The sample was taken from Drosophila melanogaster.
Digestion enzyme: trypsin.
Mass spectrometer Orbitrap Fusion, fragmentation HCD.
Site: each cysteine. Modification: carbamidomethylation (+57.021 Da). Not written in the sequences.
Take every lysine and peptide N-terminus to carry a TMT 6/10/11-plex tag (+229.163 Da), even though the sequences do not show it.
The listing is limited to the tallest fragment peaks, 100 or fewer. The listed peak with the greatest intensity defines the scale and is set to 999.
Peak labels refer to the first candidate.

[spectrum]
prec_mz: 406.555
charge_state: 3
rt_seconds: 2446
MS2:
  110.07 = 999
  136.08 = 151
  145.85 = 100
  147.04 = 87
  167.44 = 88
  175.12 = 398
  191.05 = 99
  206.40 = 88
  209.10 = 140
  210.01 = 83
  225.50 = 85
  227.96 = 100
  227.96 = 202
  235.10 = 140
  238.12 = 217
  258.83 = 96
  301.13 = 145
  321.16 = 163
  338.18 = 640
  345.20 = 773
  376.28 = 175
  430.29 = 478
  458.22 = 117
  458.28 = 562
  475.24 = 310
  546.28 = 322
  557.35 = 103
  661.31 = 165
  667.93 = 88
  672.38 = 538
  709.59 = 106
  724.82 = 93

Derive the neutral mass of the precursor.
1216.643 Da [(m/z − 1.00728) × 3].

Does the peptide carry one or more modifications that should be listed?
None to report.

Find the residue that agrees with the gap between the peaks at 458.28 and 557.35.
The gap is 99.07, which matches valine (V), residue mass 99.07.

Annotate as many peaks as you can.
175.12 -> y1 +R | 338.18 -> y2 +Y | 475.24 -> y3 +H | 238.12 -> y3^2 | 546.28 -> y4 +A | 661.31 -> y5 +D | 345.20 -> b1 +D | 458.28 -> b2 +I | 557.35 -> b3 +V | 672.38 -> b4 +D | 321.16 -> y2-NH3 | 458.22 -> y3-NH3 | 430.29 -> a2 | 209.10 -> internal AH | 301.13 -> internal HY | 110.07 -> H immonium | 136.08 -> Y immonium

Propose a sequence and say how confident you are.
DIVDAHYR, 99%

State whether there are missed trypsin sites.
Count: 0.

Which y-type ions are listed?
y1, y2, y3, y4 and y5.

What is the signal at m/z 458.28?
m/z 458.28, ion b2, the first 2 residues (DI), charge 1+.

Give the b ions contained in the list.
b1, b2, b3 and b4.